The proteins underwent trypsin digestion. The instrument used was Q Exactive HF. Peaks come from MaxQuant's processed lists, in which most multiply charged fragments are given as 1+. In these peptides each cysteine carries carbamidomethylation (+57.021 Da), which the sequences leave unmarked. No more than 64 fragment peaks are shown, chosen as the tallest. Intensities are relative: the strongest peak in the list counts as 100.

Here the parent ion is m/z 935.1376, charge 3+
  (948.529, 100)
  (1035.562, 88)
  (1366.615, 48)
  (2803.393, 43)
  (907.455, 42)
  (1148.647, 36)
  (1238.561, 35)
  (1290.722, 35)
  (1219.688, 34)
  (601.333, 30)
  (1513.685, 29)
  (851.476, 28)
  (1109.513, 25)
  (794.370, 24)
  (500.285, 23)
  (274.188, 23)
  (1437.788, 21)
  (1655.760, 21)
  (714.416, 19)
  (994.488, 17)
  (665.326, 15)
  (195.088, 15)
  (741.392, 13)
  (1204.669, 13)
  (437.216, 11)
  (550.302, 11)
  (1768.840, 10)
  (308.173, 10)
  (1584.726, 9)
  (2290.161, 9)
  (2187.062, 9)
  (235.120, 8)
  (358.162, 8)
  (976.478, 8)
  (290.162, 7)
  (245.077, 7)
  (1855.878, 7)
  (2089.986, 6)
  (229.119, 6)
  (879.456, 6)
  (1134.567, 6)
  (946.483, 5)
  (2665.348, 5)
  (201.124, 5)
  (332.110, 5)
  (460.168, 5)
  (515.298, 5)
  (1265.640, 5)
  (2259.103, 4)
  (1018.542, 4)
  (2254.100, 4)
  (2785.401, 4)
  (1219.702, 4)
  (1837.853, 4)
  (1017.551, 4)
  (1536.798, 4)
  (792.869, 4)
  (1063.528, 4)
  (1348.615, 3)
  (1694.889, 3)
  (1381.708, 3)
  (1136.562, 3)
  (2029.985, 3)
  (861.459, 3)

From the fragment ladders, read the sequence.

The neutral mass of the precursor (m/z 935.1376, 3+) is 2802.391 Da.

y ladder as read from the C-terminus, with water plus a proton (19.018) as the base:
y2 274.188: +255.170 = a mass that would fit R + V
y4 500.285: +226.097 = a mass that would fit E + P
y5 601.333: +101.048 = T
y6 714.416: +113.083 = L/I
y7 851.476: +137.060 = H
y8 948.529: +97.053 = P
y9 1035.562: +87.033 = S
y10 1148.647: +113.085 = L/I
y11 1219.688: +71.041 = A
y12 1290.722: +71.034 = A
y13 1437.788: +147.066 = F
y15 1694.889: +257.101 = a mass that would fit A + W, or C(+57.02) + P, or E + Q
y? 2254.100: +559.211 = residues left unassigned
From the last y ion up to MH+: 549.30 = residues left unassigned

b series read N-terminus first; origin at a proton (1.007):
b2 195.088: +194.081 = a mass that would fit G + H
b3 308.173: +113.085 = L/I
b4 437.216: +129.043 = E
b5 550.302: +113.086 = L/I
b6 665.326: +115.024 = D
b7 794.370: +129.044 = E
b8 907.455: +113.085 = L/I
b9 994.488: +87.033 = S
b10 1109.513: +115.025 = D
b11 1238.561: +129.048 = E
b12 1366.615: +128.054 = Q
b13 1513.685: +147.070 = F
b14 1584.726: +71.041 = A
b15 1655.760: +71.034 = A
b16 1768.840: +113.080 = L/I
b17 1855.878: +87.038 = S
b19 2089.986: +234.108 = a mass that would fit A + Y, or F + S, or H + P

Putting the steps together: <194.081>LELDELSDEQFAALSPHLT<226.097><255.170>. This is not a full sequence. L stands for leucine or isoleucine, which have the same mass.

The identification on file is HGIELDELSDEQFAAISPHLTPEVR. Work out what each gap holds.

194.081: HG, 194.080 by calculation
226.097: PE, 226.095 by calculation
255.170: VR, 255.170 by calculation
Peptide mass: 2802.382 Da (calculated).

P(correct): 0.99
Fragment annotation: y8 at 948.529, y9 at 1035.562, b12 at 1366.615, precursor at 2803.393, b8 at 907.455, y10 at 1148.647, b11 at 1238.561, y12 at 1290.722, y11 at 1219.688, y5 at 601.333, b13 at 1513.685, y7 at 851.476, b10 at 1109.513, b7 at 794.370, y4 at 500.285, y2 at 274.188, y13 at 1437.788, b15 at 1655.760, y6 at 714.416, b9 at 994.488, b6 at 665.326, b2 at 195.088, b4 at 437.216, b5 at 550.302, b16 at 1768.840, b3 at 308.173, b14 at 1584.726, int PH at 235.120, int ELD at 358.162, b9-H2O at 976.478, b3-H2O at 290.162, int DE at 245.077, b17 at 1855.878, b19 at 2089.986, int LD at 229.119, a8 at 879.456, int LS at 201.124, int SDE at 332.110, int SDEQ at 460.168, y9-NH3 at 1018.542, y20 at 2254.100, b17-H2O at 1837.853, y9-H2O at 1017.551, b14++ at 792.869, b12-H2O at 1348.615, y15 at 1694.889